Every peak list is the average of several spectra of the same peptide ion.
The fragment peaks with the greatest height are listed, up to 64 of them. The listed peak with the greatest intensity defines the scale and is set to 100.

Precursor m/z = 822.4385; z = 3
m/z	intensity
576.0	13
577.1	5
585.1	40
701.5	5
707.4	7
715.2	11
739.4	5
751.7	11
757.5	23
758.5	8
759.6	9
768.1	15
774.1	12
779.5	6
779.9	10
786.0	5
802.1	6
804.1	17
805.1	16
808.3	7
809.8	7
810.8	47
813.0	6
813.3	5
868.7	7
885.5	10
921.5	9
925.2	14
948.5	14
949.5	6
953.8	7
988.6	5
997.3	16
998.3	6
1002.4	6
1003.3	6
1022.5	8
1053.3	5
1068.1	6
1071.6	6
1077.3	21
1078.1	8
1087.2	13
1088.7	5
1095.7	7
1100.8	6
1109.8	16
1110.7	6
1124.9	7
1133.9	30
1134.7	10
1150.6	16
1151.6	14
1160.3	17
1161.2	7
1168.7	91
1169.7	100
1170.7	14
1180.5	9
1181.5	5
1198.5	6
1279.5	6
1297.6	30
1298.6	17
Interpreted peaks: y7 = 757.5; y8 +K = 885.5; y9 +W = 1071.6; y10 +P = 1168.7; y10++ = 585.1; y13++ +YSV = 759.6; y16++ +FQI = 953.8; y17++ +S = 997.3; y18++ +C(cam) = 1077.3; y19++ +L = 1133.9; y20+++ +A = 779.9; b6 = 707.4; b8 +QI = 948.5; b10 +YS = 1198.5; b11 +V = 1297.6; b18++ = 1053.3; b19++ +L = 1109.8; y7-H2O = 739.4; y10-H2O++ = 576.0; b16-H2O++ = 925.2; b20++ or y20-H2O++ = 1160.3; y7 M+1 = 758.5; b8 M+1 = 949.5; b11 M+1 = 1298.6
Ranked matches:
* KALC(cam)SFQIYSVPWKGTHTLTK (very strong)
PTMs: carbamidomethylation on C4; Chemical formula: C114H177N29O30S; Calculated mass: 2464.2937 Da; Source protein: Cystatin-C (Cst3, P14841); Residues: 114-134; Species: Rattus norvegicus

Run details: The sample was sourced from Rattus norvegicus. The method of fragmentation was CID. Fragment masses are of low resolution, good to about 0.5 m/z.